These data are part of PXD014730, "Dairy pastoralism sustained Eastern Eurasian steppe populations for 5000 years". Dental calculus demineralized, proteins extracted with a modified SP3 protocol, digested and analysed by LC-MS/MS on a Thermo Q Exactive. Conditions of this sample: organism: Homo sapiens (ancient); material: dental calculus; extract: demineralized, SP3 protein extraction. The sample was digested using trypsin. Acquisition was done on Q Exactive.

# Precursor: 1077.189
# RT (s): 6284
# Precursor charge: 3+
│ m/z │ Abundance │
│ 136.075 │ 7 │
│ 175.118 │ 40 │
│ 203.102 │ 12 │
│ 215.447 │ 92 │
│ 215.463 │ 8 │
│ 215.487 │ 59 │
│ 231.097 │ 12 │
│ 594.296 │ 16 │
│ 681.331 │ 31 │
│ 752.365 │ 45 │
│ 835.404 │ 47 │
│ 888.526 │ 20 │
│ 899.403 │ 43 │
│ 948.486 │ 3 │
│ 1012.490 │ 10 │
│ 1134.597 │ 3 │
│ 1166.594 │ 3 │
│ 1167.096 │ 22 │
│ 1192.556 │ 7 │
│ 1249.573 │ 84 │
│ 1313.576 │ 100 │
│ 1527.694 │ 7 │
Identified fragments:
1313.576,y12
1249.573,y12-CH4SO
835.404,y8-CH4SO
752.365,y7
899.403,y8
175.118,y1
681.331,y6
594.296,y5
231.097,b2
203.102,a2
1012.490,y9
1192.556,y11-CH4SO
1527.694,y14
948.486,y9-CH4SO
1166.594,y21++
1134.597,y21-CH4SO++
Candidate: TESGFTQM[Oxidation]PPRDILLTIGDEIM[Oxidation]ASANSFR (90%)
Molecular formula: C138H221N37O48S2; Monoisotopic mass: 3228.5431 Da; Backbone bonds with an ion: 10 of 28; Order not fixed by the main ion series: T1-E2, S3-M8, P9-L15, T16-I17, G18-E20, A25-F28